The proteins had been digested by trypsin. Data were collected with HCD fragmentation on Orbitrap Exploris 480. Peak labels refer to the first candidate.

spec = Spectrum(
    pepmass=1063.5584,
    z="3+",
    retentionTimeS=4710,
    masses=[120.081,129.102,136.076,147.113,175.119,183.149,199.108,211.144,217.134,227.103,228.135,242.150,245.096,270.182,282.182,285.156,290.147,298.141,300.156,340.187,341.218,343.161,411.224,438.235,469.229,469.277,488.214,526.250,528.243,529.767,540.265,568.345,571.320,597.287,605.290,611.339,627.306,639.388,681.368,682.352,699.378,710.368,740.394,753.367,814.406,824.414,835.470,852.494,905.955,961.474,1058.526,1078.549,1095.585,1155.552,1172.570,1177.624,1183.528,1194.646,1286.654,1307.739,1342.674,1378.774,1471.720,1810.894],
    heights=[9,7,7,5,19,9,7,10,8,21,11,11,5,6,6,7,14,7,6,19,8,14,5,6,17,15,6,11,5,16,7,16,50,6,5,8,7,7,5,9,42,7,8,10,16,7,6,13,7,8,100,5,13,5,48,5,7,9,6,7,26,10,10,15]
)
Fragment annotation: y1+ (175.119), y2+ (290.147), y5+ (571.320), y6+ (699.378), y7+ (814.406), y8+ (961.474), y9+ (1058.526), y9++ (529.767), y10+ (1172.570), y12+ (1342.674), y13+ (1471.720), y16+ (1810.894), y16++ (905.955), b3+ (270.182), b5+ (469.277), b6+ (568.345), b7+ (639.388), b9+ (852.494), b11+ (1095.585), b12+ (1194.646), b13+ (1307.739), b14+ (1378.774), y6-H2O+ (681.368), y6-NH3+ (682.352), y10-NH3+ (1155.552), b9-NH3+ (835.470), b11-NH3+ (1078.549), b12-NH3+ (1177.624), a2+ (129.102), internal PE-CO (199.108), internal PE (227.103), internal LN (228.135), internal LQ (242.150), internal IAP (282.182), internal VAN (285.156), internal APE (298.141), internal LEG (300.156), internal PEL (340.187), internal VLQ (341.218), internal VNE (343.161), internal IAPE (411.224), internal PELE (469.229), internal PFDQ (488.214), internal PELEG (526.250), imm F (120.081)
First choice: GVLQAVANVNEVIAPELEGLNPFDQPAIDR [0.98]
Molecular formula: C141H226N38O46
Theoretical neutral mass: 3187.6513 Da
Precursor mass error: +0.6 ppm
Explained intensity: 84%
Cleavages seen: 19 of 29
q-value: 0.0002
Measured neutral mass: 3187.653 Da
Residues whose order the peaks leave open: G1-L3, Q4-A5, N8-V9, N10-E11, P15-L17, G19-L20, P26-I28